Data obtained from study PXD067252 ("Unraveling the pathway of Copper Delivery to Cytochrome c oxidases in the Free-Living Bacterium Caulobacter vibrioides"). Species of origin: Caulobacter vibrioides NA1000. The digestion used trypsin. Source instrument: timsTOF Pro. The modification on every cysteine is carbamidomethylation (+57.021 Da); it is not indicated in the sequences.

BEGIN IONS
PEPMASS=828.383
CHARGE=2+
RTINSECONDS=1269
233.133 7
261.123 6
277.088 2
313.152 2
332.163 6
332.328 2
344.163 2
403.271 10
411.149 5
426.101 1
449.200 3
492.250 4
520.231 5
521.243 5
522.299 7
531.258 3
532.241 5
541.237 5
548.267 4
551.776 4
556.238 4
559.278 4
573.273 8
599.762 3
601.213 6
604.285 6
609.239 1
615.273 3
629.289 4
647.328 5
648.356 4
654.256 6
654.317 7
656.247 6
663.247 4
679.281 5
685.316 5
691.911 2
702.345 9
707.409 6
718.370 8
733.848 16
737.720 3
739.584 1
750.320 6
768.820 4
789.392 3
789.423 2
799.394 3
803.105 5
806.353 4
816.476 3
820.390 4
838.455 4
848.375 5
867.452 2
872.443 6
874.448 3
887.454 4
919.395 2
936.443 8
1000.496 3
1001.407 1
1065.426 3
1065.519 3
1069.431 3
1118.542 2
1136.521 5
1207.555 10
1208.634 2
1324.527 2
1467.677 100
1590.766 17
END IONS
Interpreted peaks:
403.27  y4
449.20  b4
520.23  b5
532.24  int(PYAAQ(+0.98))
573.27  b6-H2O
604.29  y12^2
647.33  y6
718.37  y7
872.44  y9-CH4SO
936.44  y9
1136.52  y11
1207.56  y12
1324.53  b13
1467.68  y14
Candidate peptides:
- STPYAAQ(+0.98)M(+15.99)AAEDAGKK	98%
Elemental formula: C69H110N18O27S
Monoisotopic mass: 1654.7509 Da
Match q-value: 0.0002
Organism: Caulobacter vibrioides
Observed mass: 1654.751 Da
Order taken from the database: S1-T2, P3-Y4, A6-Q7, M8-A9, E11-D12, G14-K16